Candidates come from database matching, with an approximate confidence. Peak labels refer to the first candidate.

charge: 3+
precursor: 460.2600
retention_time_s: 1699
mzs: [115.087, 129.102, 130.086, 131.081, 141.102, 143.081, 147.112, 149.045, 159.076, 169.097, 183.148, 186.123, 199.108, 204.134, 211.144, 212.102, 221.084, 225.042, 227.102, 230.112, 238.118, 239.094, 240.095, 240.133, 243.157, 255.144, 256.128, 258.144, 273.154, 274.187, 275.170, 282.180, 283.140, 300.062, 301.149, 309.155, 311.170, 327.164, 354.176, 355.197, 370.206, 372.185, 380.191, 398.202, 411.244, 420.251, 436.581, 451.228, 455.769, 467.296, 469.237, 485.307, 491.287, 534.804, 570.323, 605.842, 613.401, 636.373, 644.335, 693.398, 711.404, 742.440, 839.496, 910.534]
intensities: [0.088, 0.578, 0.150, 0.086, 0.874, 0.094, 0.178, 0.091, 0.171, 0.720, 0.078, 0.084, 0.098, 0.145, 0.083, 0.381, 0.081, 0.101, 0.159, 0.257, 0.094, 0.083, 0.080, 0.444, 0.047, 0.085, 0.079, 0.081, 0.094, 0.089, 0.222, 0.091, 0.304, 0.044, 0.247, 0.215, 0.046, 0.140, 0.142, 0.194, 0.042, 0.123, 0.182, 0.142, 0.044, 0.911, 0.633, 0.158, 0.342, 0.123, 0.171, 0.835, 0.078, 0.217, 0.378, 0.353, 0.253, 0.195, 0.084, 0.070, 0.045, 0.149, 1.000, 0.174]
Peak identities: 147.112 is y1, 204.134 is y2, 275.170 is y3, 485.307 is y5, 243.157 is y5 2+, 613.401 is y6, 742.440 is y7, 839.496 is y8, 420.251 is y8 2+, 910.534 is y9, 455.769 is y9 2+, 491.287 is y10 2+, 534.804 is y11 2+, 570.323 is y12 2+, 605.842 is y13 2+, 436.581 is y14 3+, 169.097 is b2, 240.133 is b3, 311.170 is b4, 398.202 is b5, 469.237 is b6, 129.102 is y1-H2O, 130.086 is y1-NH3, 186.123 is y2-H2O, 258.144 is y3-NH3, 411.244 is y8-H2O 2+, 380.191 is b5-H2O, 451.228 is b6-H2O, 141.102 is a2, 370.206 is a5, 115.087 is AA-CO internal, 131.081 is AS-CO internal, 143.081 is AA internal, 159.076 is AS internal, 183.148 is PL-CO internal, 199.108 is PE-CO internal, 211.144 is PL internal, 212.102 is AAS-H2O internal, 227.102 is PE internal, 230.112 is AAS internal, 282.180 is PLA internal, 301.149 is AASA internal, 327.164 is PAAS internal, 355.197 is PEK internal, 636.373 is PEKPLA internal
Sequence: APAASAAPEKPLAGK (very high, 99%)
Modified residues: none | Formula: C61H103N17O19 | Calculated monoisotopic mass: 1377.7616 Da | Precursor mass error: -2.5 ppm | Source protein: Histone H1.1 (H1-1, Q02539) | Organism: Homo sapiens | Observed mass: 1377.758 Da

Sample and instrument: The origin of the sample is Homo sapiens. Fragmented using HCD.